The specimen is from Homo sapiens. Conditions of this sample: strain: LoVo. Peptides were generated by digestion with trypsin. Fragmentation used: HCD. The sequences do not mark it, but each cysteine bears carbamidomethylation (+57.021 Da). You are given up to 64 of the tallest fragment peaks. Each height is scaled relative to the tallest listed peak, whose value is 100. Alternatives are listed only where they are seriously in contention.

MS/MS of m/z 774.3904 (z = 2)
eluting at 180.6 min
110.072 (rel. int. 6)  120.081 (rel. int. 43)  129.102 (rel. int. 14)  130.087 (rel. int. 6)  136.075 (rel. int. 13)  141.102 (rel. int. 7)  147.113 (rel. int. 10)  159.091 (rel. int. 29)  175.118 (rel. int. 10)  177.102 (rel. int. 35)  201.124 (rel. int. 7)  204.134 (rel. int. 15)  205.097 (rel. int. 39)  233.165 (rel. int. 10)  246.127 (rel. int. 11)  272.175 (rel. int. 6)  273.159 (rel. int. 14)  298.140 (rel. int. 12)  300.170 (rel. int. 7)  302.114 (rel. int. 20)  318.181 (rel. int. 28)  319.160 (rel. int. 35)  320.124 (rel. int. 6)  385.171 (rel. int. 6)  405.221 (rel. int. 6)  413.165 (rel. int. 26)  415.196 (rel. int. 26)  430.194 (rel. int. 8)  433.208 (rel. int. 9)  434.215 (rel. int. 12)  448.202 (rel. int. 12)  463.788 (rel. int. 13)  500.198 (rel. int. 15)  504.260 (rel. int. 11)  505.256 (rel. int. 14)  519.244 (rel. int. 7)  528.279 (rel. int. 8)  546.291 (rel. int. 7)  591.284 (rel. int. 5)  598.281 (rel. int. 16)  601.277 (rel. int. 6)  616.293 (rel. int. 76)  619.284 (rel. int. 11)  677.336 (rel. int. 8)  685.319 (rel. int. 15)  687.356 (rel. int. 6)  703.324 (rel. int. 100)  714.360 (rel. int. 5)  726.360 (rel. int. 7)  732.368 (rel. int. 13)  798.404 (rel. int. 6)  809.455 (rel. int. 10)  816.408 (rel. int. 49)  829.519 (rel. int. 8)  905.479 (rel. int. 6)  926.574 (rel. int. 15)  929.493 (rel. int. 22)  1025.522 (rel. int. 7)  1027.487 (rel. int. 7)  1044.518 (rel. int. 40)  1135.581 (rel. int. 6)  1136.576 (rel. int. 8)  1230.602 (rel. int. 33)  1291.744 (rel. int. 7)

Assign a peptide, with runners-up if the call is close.
GFIWDLISPAEN(deam)GK, probability 0.99

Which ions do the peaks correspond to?
ion	m/z
F immonium	120.081
y1-H2O	129.102
y1-NH3	130.087
y1	147.113
W immonium	159.091
a2	177.102
internal IS	201.124
y2	204.134
b2	205.097
internal PAE	298.140
b3-H2O	300.170
internal WD	302.114
b3	318.181
y3	319.160
internal SPAE	385.171
internal PAEN(deam)	413.165
internal IWD	415.196
y4-H2O	430.194
y4	448.202
b4	504.260
y5	519.244
internal IWDL	528.279
y6-H2O	598.281
b5-H2O	601.277
y6	616.293
b5	619.284
y7-H2O	685.319
y7	703.324
b6-H2O	714.360
b6	732.368
y8-H2O	798.404
y8	816.408
y9	929.493
y10-NH3	1027.487
y10	1044.518
y11	1230.602

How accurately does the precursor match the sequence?
Calculated m/z 774.3907 implies an error of -0.3 ppm.